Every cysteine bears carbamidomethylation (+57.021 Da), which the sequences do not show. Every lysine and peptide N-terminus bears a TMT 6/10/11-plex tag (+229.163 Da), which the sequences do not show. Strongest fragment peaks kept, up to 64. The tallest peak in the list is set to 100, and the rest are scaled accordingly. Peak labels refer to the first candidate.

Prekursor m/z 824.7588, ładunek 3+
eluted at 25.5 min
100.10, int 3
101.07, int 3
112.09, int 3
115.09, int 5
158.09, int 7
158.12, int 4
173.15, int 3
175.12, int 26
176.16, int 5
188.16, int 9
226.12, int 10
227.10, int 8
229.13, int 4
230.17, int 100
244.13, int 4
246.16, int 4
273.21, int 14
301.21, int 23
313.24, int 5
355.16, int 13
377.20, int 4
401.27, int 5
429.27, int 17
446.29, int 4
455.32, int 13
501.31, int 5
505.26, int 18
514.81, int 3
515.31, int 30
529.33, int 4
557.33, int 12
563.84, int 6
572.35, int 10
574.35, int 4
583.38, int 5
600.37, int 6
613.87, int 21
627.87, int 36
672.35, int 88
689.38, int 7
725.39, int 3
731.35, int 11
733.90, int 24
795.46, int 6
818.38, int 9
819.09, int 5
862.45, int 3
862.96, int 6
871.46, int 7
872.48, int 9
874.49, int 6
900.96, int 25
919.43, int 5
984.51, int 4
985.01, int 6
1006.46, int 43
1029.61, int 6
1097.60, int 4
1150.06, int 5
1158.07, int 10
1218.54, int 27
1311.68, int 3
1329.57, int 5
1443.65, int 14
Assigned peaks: imm. Q (101.07), imm. R-NH3 (112.09), y1-NH3 (158.09), y1 (175.12), int. PQ (226.12), int. PE (227.10), y2-NH3 (229.13), cleaved tag (230.17), y2 (246.16), a1 (273.21), b1 (301.21), int. PEQ (355.16), y3 (377.20), a2 (401.27), b2 (429.27), int. KP (455.32), y4 (505.26), b5++ (515.31), a3 (529.33), b3 (557.33), b6++ (563.84), int. KPQ (583.38), b7++ (627.87), b4 (672.35), b9-NH3++ (725.39), y6 (731.35), b9++ (733.90), y7 (818.38), precursor-NH3+++ (819.09), b12-H2O++ (862.45), b12-NH3++ (862.96), b12++ (871.46), y14++ (900.96), y8 (919.43), b14++ (984.51), b14++ 13C (985.01), y9 (1006.46), b5 (1029.61), y11 (1218.54), y12-NH3 (1329.57), y13 (1443.65)
Candidate: AQQDKPQPDSTSPEQMAR
Conf.: high
Elemental formula: C97[13C]8H172N28[15N]2O36S; Calculated mass: 2471.2480 Da; Bond coverage: 15 of 17; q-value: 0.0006; Protein match: PGC-1 and ERR-induced regulator in muscle protein 1 (Perm1, Q149B8); Measured neutral mass: 2471.255 Da

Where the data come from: Sample origin: Mus musculus. The sample: strain: C57BL/6 background; material: tibialis anterior muscle; health: mixed: healthy and Duchenne muscular dystrophy models; time: 16 weeks of age; multiplexed genotypes: wild type, mdx, mdx52 (3 mice each); fraction: IEF fraction 45. Proteins were proteolysed with trypsin. These are HCD spectra acquired on Q Exactive.